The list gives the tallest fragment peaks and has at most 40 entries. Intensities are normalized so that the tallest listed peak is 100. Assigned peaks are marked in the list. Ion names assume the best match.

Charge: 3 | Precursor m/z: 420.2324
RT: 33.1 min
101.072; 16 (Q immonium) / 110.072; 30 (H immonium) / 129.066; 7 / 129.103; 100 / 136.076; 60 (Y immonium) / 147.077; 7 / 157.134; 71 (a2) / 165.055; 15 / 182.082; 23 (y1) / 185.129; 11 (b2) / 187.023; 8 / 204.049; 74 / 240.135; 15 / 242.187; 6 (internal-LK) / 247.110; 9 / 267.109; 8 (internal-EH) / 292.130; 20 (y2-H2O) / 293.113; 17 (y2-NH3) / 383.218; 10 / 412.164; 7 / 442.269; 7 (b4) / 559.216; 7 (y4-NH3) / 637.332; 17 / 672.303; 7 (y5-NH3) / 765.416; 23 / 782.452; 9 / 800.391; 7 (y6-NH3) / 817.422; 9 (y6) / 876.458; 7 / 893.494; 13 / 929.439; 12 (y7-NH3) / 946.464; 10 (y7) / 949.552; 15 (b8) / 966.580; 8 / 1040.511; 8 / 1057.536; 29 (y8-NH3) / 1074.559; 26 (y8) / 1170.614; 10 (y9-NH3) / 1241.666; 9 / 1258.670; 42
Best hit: ALKEKLEHQY (0.99)
Formula: C57H91N15O17
Intensity explained: 51%
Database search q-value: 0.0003
Organism: Homo sapiens
Observed mass: 1257.675 Da
Order taken from the database: A1-L2, K5-H8

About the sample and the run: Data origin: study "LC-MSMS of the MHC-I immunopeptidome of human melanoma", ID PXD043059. The material is from Homo sapiens. The sample: extract: MHC class I immunoprecipitated peptides. No protease digestion was performed before the peptides were measured. What were the spectra measured on? orbitrap.